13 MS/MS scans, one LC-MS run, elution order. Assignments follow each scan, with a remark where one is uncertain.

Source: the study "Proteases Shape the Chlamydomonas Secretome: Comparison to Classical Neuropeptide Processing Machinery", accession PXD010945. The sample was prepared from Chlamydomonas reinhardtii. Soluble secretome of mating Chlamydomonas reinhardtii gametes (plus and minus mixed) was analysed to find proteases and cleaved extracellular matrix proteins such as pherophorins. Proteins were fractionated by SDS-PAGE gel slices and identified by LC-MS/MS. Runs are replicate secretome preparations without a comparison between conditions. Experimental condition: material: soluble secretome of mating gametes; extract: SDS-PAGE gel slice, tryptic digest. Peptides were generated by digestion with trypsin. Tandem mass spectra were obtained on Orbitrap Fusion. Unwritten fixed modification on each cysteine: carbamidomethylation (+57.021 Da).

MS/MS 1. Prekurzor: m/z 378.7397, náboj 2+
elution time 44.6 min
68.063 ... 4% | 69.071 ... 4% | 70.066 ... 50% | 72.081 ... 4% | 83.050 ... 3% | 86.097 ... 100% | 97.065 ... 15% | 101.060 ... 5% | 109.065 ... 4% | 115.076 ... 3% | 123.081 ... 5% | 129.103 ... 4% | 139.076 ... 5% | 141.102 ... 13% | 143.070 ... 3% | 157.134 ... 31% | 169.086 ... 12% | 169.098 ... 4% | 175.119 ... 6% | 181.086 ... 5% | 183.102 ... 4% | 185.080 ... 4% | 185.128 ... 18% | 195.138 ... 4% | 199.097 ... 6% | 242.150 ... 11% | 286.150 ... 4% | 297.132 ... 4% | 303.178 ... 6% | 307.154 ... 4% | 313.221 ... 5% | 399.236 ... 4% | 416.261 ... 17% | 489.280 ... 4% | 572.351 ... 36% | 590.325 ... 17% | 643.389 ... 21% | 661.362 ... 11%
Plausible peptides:
1. IAGVIGAR | 85%
Cleavages seen: 6 of 7
Order taken from the database: G6-A7
Annotated peaks: immonium V (72.081), immonium L/I (86.097), a2 (157.134), y1 (175.119), b2 (185.128), b3 (242.150), y3-NH3 (286.150), y3 (303.178), y4-NH3 (399.236), y4 (416.261), y6 (572.351), y7 (643.389)

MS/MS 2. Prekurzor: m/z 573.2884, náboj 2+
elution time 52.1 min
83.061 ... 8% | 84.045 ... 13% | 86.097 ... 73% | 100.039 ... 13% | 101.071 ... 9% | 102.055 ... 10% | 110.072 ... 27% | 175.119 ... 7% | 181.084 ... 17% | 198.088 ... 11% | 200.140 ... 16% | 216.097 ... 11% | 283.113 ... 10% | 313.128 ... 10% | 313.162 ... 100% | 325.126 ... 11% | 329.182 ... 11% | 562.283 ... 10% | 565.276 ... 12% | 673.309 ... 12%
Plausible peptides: no confident match

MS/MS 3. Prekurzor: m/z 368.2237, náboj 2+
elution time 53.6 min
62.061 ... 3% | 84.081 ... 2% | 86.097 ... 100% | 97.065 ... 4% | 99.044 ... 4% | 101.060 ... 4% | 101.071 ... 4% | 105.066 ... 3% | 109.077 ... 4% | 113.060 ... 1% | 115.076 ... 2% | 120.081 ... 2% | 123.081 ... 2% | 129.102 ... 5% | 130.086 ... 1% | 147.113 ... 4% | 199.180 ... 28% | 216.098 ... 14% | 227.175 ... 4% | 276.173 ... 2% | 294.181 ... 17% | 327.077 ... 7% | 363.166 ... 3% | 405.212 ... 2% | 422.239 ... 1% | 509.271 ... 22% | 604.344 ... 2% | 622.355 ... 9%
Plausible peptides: unidentified

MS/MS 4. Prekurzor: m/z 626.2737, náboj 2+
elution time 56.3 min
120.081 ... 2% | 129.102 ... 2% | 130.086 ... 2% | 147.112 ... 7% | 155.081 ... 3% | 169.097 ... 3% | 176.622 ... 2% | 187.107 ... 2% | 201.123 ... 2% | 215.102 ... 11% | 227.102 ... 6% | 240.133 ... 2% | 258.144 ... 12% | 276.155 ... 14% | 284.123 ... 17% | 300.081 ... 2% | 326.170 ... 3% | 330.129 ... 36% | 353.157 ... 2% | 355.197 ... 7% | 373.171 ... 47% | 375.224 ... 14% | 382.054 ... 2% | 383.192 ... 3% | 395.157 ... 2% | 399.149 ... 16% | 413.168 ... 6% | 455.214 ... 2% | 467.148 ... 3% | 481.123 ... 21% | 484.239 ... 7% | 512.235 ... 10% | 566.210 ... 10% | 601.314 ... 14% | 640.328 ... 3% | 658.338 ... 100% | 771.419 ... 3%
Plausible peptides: no peptide assigned

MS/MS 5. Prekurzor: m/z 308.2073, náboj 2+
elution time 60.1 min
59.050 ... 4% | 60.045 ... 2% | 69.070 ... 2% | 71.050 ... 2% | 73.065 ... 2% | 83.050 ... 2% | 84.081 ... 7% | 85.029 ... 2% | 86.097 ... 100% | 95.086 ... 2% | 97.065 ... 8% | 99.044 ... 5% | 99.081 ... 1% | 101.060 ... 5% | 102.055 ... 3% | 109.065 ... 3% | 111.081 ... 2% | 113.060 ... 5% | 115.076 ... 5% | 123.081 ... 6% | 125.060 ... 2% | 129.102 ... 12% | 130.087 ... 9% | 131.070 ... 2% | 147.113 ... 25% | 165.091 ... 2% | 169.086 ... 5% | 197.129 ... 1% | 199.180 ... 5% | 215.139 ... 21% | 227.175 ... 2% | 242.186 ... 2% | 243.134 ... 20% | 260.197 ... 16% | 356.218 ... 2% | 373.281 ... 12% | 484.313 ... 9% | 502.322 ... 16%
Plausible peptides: unidentified

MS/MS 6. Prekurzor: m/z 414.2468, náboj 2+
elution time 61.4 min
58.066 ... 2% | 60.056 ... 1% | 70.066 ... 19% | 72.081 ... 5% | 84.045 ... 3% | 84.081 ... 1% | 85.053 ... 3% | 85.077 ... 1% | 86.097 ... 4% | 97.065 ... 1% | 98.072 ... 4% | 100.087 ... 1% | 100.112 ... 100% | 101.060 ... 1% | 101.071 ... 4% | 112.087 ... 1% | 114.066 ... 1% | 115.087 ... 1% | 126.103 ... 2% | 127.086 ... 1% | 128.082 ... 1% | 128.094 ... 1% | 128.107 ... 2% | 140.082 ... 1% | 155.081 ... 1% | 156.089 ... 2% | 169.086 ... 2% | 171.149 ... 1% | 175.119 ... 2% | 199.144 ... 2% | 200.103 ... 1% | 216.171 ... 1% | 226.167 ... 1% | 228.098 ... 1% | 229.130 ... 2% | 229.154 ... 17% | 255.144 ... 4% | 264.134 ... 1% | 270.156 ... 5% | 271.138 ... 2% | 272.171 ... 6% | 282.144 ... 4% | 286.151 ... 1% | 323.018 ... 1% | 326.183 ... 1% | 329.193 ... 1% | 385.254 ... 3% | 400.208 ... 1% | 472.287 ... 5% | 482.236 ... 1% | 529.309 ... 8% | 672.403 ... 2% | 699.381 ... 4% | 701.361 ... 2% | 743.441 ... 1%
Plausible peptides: no peptide assigned

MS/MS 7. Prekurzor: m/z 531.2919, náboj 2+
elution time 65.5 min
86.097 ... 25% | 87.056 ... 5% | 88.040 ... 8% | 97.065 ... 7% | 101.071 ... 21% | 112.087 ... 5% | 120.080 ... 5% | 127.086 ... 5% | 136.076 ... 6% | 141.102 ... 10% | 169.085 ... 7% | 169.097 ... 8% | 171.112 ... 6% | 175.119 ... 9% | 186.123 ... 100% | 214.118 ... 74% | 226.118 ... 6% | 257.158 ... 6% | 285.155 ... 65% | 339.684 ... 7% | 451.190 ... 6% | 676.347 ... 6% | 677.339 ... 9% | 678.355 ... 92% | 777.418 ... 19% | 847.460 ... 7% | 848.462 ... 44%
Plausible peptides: not identified

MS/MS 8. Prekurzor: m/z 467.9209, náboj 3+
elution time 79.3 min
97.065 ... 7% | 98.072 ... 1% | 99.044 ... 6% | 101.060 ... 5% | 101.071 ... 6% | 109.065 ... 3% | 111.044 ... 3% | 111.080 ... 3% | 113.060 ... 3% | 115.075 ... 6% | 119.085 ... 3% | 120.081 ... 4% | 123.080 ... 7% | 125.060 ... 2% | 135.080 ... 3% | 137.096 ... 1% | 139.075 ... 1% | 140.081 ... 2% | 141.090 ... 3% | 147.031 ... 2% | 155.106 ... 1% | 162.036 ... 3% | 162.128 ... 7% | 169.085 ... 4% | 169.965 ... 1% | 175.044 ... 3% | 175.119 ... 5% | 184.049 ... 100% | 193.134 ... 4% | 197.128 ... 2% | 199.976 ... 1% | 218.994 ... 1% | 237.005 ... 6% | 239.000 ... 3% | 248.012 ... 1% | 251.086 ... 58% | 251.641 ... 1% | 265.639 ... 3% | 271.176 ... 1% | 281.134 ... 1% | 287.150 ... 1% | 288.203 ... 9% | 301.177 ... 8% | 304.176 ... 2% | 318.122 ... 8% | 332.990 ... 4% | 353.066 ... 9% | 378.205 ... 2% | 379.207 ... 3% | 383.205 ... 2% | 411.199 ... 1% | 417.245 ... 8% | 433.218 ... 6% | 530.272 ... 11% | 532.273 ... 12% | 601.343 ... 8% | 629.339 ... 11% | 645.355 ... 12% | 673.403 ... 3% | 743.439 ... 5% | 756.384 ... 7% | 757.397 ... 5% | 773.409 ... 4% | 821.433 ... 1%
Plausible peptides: no confident match

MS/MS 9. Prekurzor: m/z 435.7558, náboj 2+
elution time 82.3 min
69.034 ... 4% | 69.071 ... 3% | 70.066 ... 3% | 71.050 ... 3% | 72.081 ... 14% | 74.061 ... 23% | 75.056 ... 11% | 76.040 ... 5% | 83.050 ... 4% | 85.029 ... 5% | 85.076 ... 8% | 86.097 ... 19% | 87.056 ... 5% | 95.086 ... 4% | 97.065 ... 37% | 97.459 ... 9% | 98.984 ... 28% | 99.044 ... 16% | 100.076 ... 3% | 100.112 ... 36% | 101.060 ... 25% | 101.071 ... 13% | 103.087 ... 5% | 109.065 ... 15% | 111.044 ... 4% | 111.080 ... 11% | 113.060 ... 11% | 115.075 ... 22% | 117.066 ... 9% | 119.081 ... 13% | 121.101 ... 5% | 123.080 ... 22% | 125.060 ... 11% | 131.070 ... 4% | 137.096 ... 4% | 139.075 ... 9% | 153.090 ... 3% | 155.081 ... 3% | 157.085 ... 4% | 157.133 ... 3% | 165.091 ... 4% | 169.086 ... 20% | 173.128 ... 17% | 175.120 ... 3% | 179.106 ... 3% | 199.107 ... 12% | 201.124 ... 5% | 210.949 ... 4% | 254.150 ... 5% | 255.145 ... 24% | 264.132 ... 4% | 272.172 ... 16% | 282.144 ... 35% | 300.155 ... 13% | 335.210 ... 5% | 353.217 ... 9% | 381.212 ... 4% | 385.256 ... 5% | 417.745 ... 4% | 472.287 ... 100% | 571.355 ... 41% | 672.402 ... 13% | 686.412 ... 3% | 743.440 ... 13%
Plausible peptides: not identified

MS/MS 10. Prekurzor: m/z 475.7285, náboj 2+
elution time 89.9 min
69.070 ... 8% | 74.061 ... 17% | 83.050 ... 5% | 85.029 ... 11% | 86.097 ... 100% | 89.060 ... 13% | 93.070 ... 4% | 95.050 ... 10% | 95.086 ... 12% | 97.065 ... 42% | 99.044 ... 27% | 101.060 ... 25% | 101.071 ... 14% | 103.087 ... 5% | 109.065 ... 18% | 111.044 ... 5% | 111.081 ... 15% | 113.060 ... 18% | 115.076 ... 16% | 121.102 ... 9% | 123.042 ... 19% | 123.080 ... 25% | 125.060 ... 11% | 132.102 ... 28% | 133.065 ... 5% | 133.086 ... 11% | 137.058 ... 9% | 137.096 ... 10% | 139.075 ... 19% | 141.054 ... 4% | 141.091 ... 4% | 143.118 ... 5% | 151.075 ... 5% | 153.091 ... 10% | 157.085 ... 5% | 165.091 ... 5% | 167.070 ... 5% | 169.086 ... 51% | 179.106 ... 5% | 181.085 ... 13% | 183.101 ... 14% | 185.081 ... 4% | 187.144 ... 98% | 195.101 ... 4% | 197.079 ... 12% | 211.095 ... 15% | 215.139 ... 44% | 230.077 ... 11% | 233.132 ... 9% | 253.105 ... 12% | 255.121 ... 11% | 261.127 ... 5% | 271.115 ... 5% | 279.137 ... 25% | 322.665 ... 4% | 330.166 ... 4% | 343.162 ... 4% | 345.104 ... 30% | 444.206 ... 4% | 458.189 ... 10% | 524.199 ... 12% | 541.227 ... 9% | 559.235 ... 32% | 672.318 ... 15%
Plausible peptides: no reliable match

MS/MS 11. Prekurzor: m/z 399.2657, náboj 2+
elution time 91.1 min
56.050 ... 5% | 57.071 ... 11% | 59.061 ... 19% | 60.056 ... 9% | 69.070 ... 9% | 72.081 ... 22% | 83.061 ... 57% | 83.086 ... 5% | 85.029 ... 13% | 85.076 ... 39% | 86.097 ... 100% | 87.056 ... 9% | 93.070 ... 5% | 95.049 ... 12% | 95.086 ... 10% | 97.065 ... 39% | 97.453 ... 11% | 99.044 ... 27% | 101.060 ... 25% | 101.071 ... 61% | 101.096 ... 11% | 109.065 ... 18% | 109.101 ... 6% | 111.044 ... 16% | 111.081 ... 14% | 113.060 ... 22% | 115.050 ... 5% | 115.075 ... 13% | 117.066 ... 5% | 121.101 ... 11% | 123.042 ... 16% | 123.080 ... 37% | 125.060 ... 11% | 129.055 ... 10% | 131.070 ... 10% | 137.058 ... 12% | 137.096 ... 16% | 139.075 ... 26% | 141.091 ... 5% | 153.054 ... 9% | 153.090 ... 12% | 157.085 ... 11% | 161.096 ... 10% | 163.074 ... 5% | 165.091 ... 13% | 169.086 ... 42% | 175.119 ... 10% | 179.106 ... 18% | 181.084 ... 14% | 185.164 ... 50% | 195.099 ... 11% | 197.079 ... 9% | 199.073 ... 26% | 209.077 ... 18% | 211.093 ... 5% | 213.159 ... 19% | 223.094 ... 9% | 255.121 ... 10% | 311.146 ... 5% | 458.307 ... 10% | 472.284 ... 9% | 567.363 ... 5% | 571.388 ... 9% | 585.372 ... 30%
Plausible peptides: no peptide assigned

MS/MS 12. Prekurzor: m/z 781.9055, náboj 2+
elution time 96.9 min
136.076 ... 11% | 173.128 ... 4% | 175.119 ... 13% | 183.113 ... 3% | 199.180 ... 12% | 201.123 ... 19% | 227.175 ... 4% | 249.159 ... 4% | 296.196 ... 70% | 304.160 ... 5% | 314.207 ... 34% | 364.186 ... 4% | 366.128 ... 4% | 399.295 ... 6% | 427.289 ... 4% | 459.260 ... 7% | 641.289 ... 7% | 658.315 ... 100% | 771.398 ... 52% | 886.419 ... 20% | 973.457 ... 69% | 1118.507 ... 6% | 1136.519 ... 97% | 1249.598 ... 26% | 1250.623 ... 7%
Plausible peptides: no peptide assigned

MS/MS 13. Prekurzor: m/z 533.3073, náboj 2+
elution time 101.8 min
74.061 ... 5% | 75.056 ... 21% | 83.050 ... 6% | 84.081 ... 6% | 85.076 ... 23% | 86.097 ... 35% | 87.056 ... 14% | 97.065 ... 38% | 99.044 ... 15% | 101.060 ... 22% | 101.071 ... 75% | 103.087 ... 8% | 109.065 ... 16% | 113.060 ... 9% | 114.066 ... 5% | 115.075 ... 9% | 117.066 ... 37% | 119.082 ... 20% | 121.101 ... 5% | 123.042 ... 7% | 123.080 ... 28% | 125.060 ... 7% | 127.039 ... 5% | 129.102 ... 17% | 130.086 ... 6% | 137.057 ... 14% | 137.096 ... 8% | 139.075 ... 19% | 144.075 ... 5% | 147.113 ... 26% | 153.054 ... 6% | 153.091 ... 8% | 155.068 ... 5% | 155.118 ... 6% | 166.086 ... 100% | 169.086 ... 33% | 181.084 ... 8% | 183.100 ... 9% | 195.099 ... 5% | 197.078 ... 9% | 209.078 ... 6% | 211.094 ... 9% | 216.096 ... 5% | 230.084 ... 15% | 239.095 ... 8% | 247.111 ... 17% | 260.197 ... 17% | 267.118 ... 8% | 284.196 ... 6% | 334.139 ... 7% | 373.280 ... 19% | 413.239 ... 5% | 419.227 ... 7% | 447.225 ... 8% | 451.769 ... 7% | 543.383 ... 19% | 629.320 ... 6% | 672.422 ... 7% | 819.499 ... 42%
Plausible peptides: no peptide assigned